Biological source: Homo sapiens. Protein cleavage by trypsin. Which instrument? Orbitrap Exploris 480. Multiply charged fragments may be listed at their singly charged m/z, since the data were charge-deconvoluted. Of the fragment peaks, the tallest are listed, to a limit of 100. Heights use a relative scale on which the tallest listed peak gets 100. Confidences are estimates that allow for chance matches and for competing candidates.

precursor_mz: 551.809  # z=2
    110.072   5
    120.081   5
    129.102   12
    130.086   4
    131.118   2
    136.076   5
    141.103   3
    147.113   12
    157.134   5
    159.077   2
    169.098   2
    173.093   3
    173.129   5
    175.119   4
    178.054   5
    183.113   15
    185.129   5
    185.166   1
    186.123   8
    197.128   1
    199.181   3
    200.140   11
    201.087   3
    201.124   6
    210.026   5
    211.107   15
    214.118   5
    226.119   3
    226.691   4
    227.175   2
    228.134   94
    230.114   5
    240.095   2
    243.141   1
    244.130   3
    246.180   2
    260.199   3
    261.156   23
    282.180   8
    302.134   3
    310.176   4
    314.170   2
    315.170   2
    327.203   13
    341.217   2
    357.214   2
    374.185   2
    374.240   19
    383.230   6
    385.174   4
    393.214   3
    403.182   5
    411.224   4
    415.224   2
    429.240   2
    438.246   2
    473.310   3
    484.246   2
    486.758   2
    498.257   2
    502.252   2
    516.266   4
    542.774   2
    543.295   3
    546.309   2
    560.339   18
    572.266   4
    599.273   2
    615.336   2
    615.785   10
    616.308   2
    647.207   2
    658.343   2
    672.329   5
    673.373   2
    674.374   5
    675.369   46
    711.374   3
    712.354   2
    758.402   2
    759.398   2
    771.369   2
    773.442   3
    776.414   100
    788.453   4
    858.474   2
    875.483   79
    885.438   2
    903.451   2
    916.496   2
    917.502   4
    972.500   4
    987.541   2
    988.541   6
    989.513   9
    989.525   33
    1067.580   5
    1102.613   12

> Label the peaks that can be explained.
m/z 129.102: y1-H2O
m/z 130.086: y1-NH3
m/z 147.113: y1
m/z 173.129: int(VT-CO)
m/z 183.113: int(VT-H2O)
m/z 186.123: int(NV-CO)
m/z 200.140: a2
m/z 201.124: int(VT)
m/z 211.107: b2-NH3
m/z 214.118: int(NV)
m/z 228.134: b2
m/z 244.130: y2-NH3
m/z 261.156: y2
m/z 302.134: int(DSV)
m/z 310.176: b3-NH3
m/z 327.203: b3
m/z 357.214: y3-NH3
m/z 374.240: y3
m/z 403.182: int(VTDS)
m/z 411.224: b4-NH3
m/z 429.240: y8-H2O++
m/z 438.246: y8++
m/z 473.310: y4
m/z 486.758: y9-NH3++
m/z 543.295: prec-NH3++
m/z 560.339: y5
m/z 658.343: y6-NH3
m/z 675.369: y6
m/z 711.374: b7-H2O
m/z 712.354: b7-NH3
m/z 758.402: y7-H2O
m/z 776.414: y7
m/z 875.483: y8
m/z 972.500: y9-NH3
m/z 989.525: y9
m/z 1102.613: prec

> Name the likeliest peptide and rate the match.
LNVTDSVINK
Conf.: secure, 99%
Competing matches: nothing close